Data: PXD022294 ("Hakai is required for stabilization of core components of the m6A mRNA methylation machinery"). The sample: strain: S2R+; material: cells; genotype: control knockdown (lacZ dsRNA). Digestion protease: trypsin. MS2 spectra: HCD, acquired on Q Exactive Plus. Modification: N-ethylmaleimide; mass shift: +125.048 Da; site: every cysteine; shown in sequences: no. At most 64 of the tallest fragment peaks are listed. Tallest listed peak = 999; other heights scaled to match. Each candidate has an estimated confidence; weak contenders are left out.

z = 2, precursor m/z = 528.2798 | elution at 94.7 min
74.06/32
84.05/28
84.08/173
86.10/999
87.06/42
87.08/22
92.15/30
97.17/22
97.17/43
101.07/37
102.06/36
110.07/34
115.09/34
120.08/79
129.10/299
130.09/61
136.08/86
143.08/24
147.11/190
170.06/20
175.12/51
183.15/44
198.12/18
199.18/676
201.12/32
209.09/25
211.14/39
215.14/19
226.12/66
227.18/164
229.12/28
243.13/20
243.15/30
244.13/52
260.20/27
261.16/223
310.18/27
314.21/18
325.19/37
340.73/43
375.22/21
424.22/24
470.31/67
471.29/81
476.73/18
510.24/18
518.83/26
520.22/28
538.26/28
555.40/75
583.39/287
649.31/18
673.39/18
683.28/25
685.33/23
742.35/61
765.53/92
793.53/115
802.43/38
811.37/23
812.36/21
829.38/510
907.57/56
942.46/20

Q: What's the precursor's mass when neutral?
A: Neutral mass: 1054.545 Da; formula: (m/z − 1.00728) × 2.

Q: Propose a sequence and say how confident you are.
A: LISGFNNYK (confidence 0.99)

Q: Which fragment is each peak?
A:
147.11 → y1
310.18 → y2
424.22 → y3
538.26 → y4
685.33 → y5
742.35 → y6
829.38 → y7
942.46 → y8
227.18 → b2
314.21 → b3
129.10 → y1-H2O
130.09 → y1-NH3
811.37 → y7-H2O
812.36 → y7-NH3
199.18 → a2
201.12 → int(IS)
84.08 → imm K-NH3
86.10 → imm L/I
87.06 → imm N
120.08 → imm F
136.08 → imm Y

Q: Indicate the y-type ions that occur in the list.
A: y1, y2, y3, y4, y5, y6, y7 and y8.

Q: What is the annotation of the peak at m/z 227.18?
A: At m/z 227.18: b2, corresponding to the first 2 residues (LI), charge 1+.

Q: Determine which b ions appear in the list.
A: b2 and b3.

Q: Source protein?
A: HECT-type E3 ubiquitin transferase (HUWE1, X2JF73), residues 252 to 260.